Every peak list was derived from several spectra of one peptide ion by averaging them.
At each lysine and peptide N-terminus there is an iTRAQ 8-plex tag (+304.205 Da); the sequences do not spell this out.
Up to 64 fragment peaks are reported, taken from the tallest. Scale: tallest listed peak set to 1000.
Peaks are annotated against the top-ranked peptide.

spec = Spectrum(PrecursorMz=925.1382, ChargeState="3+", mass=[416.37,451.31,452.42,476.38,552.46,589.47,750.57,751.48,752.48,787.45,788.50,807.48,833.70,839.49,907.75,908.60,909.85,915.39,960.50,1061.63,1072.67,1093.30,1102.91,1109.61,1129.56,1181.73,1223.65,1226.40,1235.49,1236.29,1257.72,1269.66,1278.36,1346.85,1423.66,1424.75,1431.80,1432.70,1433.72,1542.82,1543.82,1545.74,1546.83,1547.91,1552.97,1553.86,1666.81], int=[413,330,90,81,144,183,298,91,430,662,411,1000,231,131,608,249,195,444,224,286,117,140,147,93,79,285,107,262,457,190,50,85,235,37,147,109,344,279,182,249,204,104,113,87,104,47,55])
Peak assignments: {"451.31": "y1 +K", "552.46": "y2 +T", "750.57": "y4 +PT", "807.48": "y5 +G", "1093.30": "y17²⁺", "476.38": "b2 +GN", "589.47": "b3 +I", "752.48": "b4 +Y", "839.49": "b5 +S", "1181.73": "b8 +VNE", "1423.66": "b11 +GNA", "833.70": "b13²⁺ +QN", "452.42": "y1 isotope", "751.48": "y4 isotope", "1424.75": "b11 isotope"}
Putative IDs:
#1 GNIYSVNEGNAQNWDGPTTK: 99%
Mods: only the fixed ones; Elemental formula: C106[13C]14H185N33[15N]2O40; Monoisotopic mass: 2772.3928 Da; Cleavages seen: 11 of 19; Protein: Fructose-1,6-bisphosphatase, cytosolic (CYFBP, Q9MA79); Protein's organism: Arabidopsis thaliana

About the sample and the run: The sample originates from Arabidopsis thaliana. Spectra were acquired by CID fragmentation. Fragment tolerance: 0.5 m/z.